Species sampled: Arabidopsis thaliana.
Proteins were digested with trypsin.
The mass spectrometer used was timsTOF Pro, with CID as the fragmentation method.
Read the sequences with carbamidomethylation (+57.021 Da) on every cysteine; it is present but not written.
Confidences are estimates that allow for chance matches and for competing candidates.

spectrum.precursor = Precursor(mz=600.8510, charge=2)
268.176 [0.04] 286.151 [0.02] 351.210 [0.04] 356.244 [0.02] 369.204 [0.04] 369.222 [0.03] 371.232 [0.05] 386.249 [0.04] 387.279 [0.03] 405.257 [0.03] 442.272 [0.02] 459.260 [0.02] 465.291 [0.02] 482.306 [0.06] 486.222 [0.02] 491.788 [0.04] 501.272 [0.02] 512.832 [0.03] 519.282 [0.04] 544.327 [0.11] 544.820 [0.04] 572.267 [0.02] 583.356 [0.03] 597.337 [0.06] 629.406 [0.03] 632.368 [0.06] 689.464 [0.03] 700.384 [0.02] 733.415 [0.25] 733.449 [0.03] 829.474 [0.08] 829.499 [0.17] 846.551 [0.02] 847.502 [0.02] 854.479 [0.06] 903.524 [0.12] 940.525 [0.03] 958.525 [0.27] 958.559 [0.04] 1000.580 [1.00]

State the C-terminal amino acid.
Lysine [K].

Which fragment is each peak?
[(519.282, "y4"), (632.368, "y5"), (733.415, "y6"), (903.524, "y8"), (1000.580, "y9"), (501.272, "y4-H2O"), (829.474, "y7-NH3"), (491.788, "y9-H2O^2"), (482.306, "internal PGITI")]

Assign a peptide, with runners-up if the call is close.
SLPGITIDEKK
P(correct): 0.90

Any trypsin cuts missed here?
missed=1; after K10.

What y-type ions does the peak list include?
y4, y5, y6, y8 and y9.

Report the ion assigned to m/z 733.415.
The signal at m/z 733.415 is annotated y6: the last 6 residues (TIDEKK), charge 1+.